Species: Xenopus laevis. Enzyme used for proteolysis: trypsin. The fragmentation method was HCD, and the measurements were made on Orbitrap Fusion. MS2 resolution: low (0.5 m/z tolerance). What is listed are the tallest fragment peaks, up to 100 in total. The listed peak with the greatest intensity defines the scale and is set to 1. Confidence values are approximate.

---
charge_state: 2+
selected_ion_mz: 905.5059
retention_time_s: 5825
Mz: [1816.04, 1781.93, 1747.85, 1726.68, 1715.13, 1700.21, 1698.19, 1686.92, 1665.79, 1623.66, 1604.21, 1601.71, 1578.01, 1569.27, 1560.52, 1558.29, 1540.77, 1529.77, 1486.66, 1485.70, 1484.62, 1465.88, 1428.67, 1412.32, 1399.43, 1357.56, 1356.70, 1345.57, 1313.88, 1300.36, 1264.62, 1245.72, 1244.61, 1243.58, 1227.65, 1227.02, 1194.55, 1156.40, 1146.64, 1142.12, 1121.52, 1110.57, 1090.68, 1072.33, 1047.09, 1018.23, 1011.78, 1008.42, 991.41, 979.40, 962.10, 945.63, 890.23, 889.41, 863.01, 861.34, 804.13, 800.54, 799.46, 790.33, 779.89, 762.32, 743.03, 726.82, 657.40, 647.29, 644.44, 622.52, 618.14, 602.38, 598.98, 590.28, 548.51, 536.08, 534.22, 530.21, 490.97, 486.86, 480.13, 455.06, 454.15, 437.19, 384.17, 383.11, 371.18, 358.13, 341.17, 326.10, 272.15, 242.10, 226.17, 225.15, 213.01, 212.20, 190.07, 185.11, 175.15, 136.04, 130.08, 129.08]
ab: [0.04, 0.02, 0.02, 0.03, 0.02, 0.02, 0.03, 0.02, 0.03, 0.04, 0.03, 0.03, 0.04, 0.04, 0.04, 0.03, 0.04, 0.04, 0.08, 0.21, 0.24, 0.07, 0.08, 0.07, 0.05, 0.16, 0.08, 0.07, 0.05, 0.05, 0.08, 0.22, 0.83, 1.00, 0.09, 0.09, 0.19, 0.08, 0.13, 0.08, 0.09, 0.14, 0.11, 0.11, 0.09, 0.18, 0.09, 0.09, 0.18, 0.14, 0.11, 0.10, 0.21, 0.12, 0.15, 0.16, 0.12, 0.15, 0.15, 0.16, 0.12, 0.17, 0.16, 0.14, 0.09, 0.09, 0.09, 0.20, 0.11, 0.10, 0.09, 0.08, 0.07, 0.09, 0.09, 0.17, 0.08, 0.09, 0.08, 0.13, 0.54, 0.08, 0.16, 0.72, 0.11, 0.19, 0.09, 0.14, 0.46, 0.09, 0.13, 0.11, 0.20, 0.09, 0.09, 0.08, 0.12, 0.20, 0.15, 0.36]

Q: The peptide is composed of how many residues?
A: 18 residues in total.

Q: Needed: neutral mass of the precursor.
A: 1808.997 Da, where the mass equals 2 times (m/z − 1.00728).

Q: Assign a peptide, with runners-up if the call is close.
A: (+42.01)-AVIGALPKEVAEAVSASR
Assignment confidence: 99%

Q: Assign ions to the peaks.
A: 175.15 is y1+, 590.28 is y6+, 790.33 is y8+, 889.41 is y9+, 1146.64 is y11+, 1243.58 is y12+, 622.52 is y12++, 1356.70 is y13+, 1484.62 is y15+, 743.03 is y15++, 799.46 is y16++, 213.01 is b2+, 326.10 is b3+, 383.11 is b4+, 454.15 is b5+, 647.29 is b7-NH3+, 185.11 is a2+, 384.17 is b4+ isotope, 455.06 is b5+ isotope, 1244.61 is y12+ isotope, 1485.70 is y15+ isotope

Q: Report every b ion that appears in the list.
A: b2, b3, b4 and b5.